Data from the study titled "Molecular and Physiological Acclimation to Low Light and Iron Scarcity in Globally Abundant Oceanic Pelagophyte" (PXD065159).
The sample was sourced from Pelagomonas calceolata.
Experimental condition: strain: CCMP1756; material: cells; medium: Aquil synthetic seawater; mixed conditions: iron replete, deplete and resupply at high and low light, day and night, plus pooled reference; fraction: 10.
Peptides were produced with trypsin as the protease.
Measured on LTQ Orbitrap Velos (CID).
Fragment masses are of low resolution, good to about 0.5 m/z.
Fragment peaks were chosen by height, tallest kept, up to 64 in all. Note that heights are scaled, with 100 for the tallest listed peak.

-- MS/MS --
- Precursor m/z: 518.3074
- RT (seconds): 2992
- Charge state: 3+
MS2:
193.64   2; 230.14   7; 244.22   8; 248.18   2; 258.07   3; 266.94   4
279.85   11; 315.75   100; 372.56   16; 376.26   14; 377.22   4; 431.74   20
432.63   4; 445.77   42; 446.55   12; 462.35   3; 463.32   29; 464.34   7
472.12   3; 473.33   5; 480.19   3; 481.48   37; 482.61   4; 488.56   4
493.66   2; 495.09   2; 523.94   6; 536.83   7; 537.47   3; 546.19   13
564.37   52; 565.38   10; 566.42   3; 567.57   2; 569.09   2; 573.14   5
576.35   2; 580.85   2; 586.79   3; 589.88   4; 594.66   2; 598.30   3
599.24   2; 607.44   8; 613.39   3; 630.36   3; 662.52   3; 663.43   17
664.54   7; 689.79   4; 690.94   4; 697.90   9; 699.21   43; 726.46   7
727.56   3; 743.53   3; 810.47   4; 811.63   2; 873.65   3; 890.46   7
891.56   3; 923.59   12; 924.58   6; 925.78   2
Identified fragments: 376.26 is y1; 463.32 is y2; 564.37 is y3; 663.43 is y4; 810.47 is y5; 923.59 is y6; 462.35 is y6^2+; 630.36 is b3; 315.75 is b3^2+; 743.53 is b4; 372.56 is b4^2+; 890.46 is b5; 445.77 is b5^2+; 546.19 is b7^2+; 377.22 is y1 isotope; 464.34 is y2 isotope; 565.38 is y3 isotope; 664.54 is y4 isotope; 811.63 is y5 isotope; 891.56 is b5 isotope; 924.58 is y6 isotope
Top hit: (tmt)-REDLFVTSK(tmt) - very strong
Theoretical neutral mass: 1551.9026 Da
Precursor mass error: -1.5 ppm
Bonds covered: 6 of 8
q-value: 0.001
Protein match: NADP-dependent oxidoreductase domain-containing protein (PCAL00307_LOCUS21542, A0A7S4A7C7)
Position in protein: 72-80
Species: Pelagomonas calceolata
Measured neutral mass: 1551.900 Da
Stretches of unproven order: R1-D3